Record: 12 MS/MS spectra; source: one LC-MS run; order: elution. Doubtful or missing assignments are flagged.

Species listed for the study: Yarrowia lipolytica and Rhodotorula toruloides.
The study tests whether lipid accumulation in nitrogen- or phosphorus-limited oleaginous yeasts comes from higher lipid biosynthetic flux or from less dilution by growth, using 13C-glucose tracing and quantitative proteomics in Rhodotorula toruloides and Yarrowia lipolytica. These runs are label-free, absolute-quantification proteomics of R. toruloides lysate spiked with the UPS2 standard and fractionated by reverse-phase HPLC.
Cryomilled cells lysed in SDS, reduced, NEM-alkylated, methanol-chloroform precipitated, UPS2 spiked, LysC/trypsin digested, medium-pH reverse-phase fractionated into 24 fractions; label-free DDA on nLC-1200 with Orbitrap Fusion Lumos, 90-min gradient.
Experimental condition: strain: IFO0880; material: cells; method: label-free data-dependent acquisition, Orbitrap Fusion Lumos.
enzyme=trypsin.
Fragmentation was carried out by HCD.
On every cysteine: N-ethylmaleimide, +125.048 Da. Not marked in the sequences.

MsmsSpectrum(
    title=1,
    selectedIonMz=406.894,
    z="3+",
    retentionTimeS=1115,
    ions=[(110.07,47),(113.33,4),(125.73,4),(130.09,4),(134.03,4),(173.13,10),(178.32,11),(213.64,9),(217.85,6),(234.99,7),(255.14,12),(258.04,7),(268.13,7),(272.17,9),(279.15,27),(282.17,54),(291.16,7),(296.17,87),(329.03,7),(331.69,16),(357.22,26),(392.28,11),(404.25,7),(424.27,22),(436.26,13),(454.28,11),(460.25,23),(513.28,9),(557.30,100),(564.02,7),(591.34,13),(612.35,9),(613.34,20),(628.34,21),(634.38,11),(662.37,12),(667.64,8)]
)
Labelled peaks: 272.17 y2 +PR | 460.25 y4 +ST | 557.30 y5 +P | 279.15 y5(2+) | 628.34 y6 +A | 357.22 b3 +RLS | 454.28 b4 +P | 591.34 b5 +H | 296.17 b5(2+) | 662.37 b6 +A | 331.69 b6(2+) | 255.14 y2-NH3 | 436.26 b4-H2O | 634.38 a6 | 110.07 immonium H
Rank 1: RLSPHAPSTPR - confident, 99%
Elemental formula: C52H87N19O15
Theoretical neutral mass: 1217.6629 Da

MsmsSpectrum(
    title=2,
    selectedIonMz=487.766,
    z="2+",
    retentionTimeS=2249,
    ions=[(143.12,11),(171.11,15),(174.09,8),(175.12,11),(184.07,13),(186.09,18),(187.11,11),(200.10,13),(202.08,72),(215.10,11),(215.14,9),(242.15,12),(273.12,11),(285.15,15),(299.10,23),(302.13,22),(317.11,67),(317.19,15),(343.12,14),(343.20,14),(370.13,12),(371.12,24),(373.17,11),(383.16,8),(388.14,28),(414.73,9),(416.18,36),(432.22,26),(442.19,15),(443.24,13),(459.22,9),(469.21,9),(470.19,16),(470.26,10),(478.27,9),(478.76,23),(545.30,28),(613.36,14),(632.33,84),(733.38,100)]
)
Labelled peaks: 175.12 y1 +R | 317.19 y3 +AA | 432.22 y4 +D | 545.30 y5 +I | 632.33 y6 +S | 733.38 y7 +T | 242.15 b3 +AGL | 343.20 b4 +T | 414.73 y8-H2O(2+) | 443.24 y9-H2O(2+) | 478.76 parent-H2O(2+)
Rank 1: AGLTSIDAAR - confident, 99%
Elemental formula: C40H71N13O15
Theoretical neutral mass: 973.5193 Da

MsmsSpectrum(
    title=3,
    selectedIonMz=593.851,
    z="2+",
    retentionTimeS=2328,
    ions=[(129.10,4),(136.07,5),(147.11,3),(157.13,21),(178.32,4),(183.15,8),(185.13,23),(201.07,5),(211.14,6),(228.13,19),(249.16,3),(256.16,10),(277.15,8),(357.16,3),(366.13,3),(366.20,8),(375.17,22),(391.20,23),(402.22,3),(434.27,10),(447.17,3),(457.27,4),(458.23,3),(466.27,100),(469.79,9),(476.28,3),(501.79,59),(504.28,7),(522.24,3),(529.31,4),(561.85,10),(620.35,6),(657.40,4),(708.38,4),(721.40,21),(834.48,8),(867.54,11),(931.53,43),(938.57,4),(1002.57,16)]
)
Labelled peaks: 147.11 y1 +K | 620.35 y5 | 721.40 y6 +T | 834.48 y7 +I | 931.53 y8 +P | 466.27 y8(2+) | 1002.57 y9 +A | 501.79 y9(2+) | 185.13 b2 +AI | 256.16 b3 +A | 129.10 y1-H2O | 657.40 y6-CH4SO | 867.54 y8-CH4SO | 434.27 y8-CH4SO(2+) | 457.27 y8-H2O(2+) | 938.57 y9-CH4SO | 469.79 y9-CH4SO(2+) | 157.13 a2 | 561.85 parent-CH4SO(2+) | 183.15 internal PI-CO | 211.14 internal PI
Rank 1: AIAPITGM(ox)LRK - confident, 99%
Elemental formula: C52H95N15O14S
Theoretical neutral mass: 1185.6904 Da

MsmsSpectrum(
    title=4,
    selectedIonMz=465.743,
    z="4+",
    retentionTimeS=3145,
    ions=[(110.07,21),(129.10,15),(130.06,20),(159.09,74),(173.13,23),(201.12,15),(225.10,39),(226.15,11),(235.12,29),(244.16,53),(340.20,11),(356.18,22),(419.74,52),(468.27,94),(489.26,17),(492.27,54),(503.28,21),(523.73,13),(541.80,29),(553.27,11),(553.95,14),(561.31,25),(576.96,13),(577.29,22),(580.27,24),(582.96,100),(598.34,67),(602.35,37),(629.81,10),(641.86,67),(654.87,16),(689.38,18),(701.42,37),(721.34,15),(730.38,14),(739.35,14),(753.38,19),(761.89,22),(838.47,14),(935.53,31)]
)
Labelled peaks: 244.16 y2 +PK | 503.28 y5 +TSA | 602.35 y6 +V | 701.42 y7 +V | 838.47 y8 +H | 419.74 y8(2+) | 935.53 y9 +P | 468.27 y9(2+) | 561.31 y10(2+) +W | 761.89 y13(2+) +QSW | 553.95 y14(3+) +H | 582.96 y15(3+) +S | 201.12 b2 +LS | 553.27 b5 +HQS | 739.35 b6 +W | 580.27 b9(2+) +WPH | 629.81 b10(2+) +V | 129.10 y1-H2O | 226.15 y2-H2O | 753.38 y13-NH3(2+) | 721.34 b6-H2O | 173.13 a2 | 225.10 internal SH | 235.12 internal PH | 110.07 immonium H | 159.09 immonium W
Rank 1: LSHQSWWPHVVTSAPK - confident, 99%
Elemental formula: C87H126N24O22
Theoretical neutral mass: 1858.9479 Da

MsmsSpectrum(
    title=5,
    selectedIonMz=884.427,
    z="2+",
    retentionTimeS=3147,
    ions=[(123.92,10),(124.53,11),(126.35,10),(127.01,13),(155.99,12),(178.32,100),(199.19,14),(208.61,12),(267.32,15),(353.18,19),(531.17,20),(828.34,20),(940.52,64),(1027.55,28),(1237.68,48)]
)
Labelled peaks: 940.52 y9 | 1027.55 y10 +S | 1237.68 y12 +PL | 531.17 b5 | 828.34 b8 +PLS
Rank 1: GQDDDPLSPNNAQVLGK - tentative, 60%

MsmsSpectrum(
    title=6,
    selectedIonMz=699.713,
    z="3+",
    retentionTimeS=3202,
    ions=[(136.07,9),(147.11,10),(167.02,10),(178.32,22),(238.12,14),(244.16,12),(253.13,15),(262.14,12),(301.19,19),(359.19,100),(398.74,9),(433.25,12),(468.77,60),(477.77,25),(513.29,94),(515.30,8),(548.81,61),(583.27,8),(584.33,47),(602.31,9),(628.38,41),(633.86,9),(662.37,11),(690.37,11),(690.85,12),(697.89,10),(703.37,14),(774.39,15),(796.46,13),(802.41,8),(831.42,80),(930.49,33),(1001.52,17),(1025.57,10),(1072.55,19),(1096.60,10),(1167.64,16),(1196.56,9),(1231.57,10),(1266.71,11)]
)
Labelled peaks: 147.11 y1 +K | 262.14 y2 +D | 359.19 y3 +P | 602.31 y6 +SGV | 703.37 y7 +T | 774.39 y8 +A | 831.42 y9 +G | 930.49 y10 +V | 1001.52 y11 +A | 1072.55 y12 +A | 515.30 b5 | 628.38 b6 +L | 796.46 b8 +PA | 398.74 b8(2+) | 477.77 b10(2+) +SA | 1025.57 b11 +A | 513.29 b11(2+) | 1096.60 b12 +A | 548.81 b12(2+) | 1167.64 b13 +A | 584.33 b13(2+) | 1266.71 b14 +V | 633.86 b14(2+) | 662.37 b15(2+) +G | 697.89 b16(2+) +A | 433.25 b9-H2O(2+) | 468.77 b10-H2O(2+)
Rank 1: RASTVLPASAAAAVGATSGVPDK - confident, 99%
Elemental formula: C89H153N27O31
Theoretical neutral mass: 2096.1226 Da

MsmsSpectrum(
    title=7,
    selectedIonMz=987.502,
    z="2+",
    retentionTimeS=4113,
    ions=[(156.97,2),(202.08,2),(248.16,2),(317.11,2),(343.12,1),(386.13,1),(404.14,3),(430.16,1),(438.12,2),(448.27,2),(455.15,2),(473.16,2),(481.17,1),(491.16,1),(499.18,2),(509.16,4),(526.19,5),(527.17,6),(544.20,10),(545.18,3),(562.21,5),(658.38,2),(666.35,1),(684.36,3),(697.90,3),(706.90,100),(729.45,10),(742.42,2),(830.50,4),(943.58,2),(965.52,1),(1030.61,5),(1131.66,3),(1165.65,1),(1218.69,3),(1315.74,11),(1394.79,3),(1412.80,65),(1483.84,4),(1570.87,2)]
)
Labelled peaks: 248.16 y2 +TK | 448.27 y4 +SL | 729.45 y7 +PLA | 830.50 y8 +T | 943.58 y9 +L | 1030.61 y10 +S | 1131.66 y11 +T | 1218.69 y12 +S | 1315.74 y13 +P | 658.38 y13(2+) | 1412.80 y14 +P | 706.90 y14(2+) | 1483.84 y15 +A | 742.42 y15(2+) | 1570.87 y16 +S | 317.11 b3 +SDN | 404.14 b4 +S | 562.21 b6 +SA | 1394.79 y14-H2O | 697.90 y14-H2O(2+) | 386.13 b4-H2O | 473.16 b5-H2O | 544.20 b6-H2O | 545.18 b6-NH3 | 202.08 internal NS
Rank 1: SDNSSAPPSTSLTPLASLTK - confident, 99%
Elemental formula: C83H140N22O33
Theoretical neutral mass: 1972.9953 Da

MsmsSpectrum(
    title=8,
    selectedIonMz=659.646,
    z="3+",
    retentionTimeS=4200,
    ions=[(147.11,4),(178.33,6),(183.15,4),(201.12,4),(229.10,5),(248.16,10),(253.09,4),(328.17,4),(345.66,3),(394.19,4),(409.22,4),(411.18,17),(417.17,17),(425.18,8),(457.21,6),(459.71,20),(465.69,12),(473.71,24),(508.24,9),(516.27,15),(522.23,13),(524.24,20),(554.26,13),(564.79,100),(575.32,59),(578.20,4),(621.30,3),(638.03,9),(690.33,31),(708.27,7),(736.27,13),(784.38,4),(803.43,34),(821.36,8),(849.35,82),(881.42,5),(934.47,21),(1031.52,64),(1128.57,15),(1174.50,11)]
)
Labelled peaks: 147.11 y1 +K | 248.16 y2 +T | 575.32 y5 +PMV | 803.43 y7 +LD | 934.47 y8 +M | 1031.52 y9 +P | 516.27 y9(2+) | 1128.57 y10 +P | 564.79 y10(2+) | 201.12 b2 +IS | 409.22 b4 +AH | 524.24 b5 +D | 621.30 b6 +P | 849.35 b7 +C | 425.18 b7(2+) | 473.71 b8(2+) +P | 522.23 b9(2+) +P | 1174.50 b10 +M | 821.36 a7 | 229.10 internal PM | 253.09 internal HD | 328.17 internal PMV | 457.21 internal PMLD | 554.26 internal PPMLD | 578.20 internal HDPC
Rank 1: ISAHDPCPPMLDPMVTK - confident, 99%
Elemental formula: C86H137N21O26S3
Theoretical neutral mass: 1975.9206 Da

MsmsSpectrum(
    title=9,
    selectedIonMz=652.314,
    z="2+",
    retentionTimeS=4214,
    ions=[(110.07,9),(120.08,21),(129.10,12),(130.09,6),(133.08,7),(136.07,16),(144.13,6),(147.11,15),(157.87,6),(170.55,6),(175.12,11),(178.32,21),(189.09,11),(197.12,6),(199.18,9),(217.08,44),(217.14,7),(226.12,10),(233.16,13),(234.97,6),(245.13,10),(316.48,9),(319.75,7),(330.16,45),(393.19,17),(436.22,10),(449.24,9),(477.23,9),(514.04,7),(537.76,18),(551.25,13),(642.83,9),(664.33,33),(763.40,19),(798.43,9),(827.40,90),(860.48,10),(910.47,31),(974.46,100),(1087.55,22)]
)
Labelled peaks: 147.11 y1 +K | 436.22 y4 +M(ox)AA | 551.25 y5 +D | 664.33 y6 +L | 827.40 y7 +Y | 974.46 y8 +F | 1087.55 y9 +I | 217.08 b2 +TD | 330.16 b3 +I | 477.23 b4 +F | 129.10 y1-H2O | 130.09 y1-NH3 | 763.40 y7-CH4SO | 910.47 y8-CH4SO | 189.09 a2 | 449.24 a4 | 120.08 immonium F | 136.07 immonium Y
Rank 1: TDIFYLDM(ox)AAK - confident, 99%
Elemental formula: C59H90N12O19S
Theoretical neutral mass: 1302.6166 Da

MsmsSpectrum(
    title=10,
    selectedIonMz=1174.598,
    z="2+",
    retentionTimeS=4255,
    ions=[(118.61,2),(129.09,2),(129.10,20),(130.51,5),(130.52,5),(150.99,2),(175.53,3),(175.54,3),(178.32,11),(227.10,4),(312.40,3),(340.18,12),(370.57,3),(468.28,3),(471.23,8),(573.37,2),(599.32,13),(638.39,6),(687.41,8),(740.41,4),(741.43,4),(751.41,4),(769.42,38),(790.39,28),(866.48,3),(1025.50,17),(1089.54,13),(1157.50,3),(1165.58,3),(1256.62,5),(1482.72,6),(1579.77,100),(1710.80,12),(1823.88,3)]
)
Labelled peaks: 573.37 y5 | 687.41 y6 +N | 1256.62 y11 | 1482.72 y13 +PE | 1579.77 y14 +P | 790.39 y14(2+) | 1710.80 y15 +M | 1823.88 y16 +L | 1025.50 y18(2+) +PE | 1089.54 y19(2+) +K | 638.39 b6 | 769.42 b7 +M | 866.48 b8 +P | 751.41 b7-H2O | 741.43 a7 | 1165.58 parent-H2O(2+) | 227.10 internal PE | 340.18 internal PEL | 468.28 internal IKPE | 471.23 internal PELM
Rank 1: GIKPELMPPEGYAYDNVSVLR - fairly confident, 90%
Elemental formula: C106H166N26O32S
Theoretical neutral mass: 2347.1882 Da

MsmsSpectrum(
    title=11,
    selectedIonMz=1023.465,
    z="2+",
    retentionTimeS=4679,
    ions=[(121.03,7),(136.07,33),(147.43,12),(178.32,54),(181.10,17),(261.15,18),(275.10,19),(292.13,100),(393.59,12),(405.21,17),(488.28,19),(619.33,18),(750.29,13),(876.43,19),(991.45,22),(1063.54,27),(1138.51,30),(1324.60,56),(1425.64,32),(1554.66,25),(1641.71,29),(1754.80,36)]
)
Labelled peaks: 261.15 y2 +NK | 488.28 y4 +LN | 619.33 y5 +M | 876.43 y7 +EQ | 991.45 y8 +D | 1138.51 y9 +F | 1324.60 y10 +W | 1425.64 y11 +T | 1554.66 y12 +E | 1641.71 y13 +S | 1754.80 y14 +L | 292.13 b2 +YQ | 405.21 b3 +L | 275.10 b2-NH3 | 136.07 immonium Y
Rank 1: YQLSETWFDEQMLNNK - confident, 99%
Elemental formula: C91H132N22O30S
Theoretical neutral mass: 2044.9200 Da

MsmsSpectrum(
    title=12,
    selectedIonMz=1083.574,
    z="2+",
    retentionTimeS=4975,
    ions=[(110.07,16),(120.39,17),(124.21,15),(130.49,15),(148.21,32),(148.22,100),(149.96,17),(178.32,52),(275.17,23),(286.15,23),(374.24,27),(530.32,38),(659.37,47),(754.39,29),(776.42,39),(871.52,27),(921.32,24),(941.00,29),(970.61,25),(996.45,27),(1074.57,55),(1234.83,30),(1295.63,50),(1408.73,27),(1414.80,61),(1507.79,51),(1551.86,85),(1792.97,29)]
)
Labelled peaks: 275.17 y2 +QK | 374.24 y3 +V | 530.32 y5 +GV | 659.37 y6 +E | 871.52 y8 +LV | 970.61 y9 +V | 1414.80 y13 | 1551.86 y14 +H | 776.42 y14(2+) | 941.00 y17(2+) +ESI | 286.15 b2 +WV | 996.45 b8 | 1295.63 b11 +SIV | 1408.73 b12 +L | 1507.79 b13 +V | 754.39 b13(2+) | 1074.57 parent-H2O(2+) | 110.07 immonium H
Rank 1: WVESIHDESIVLVEGVVQK - confident, 99%
Elemental formula: C98H156N24O31
Theoretical neutral mass: 2165.1368 Da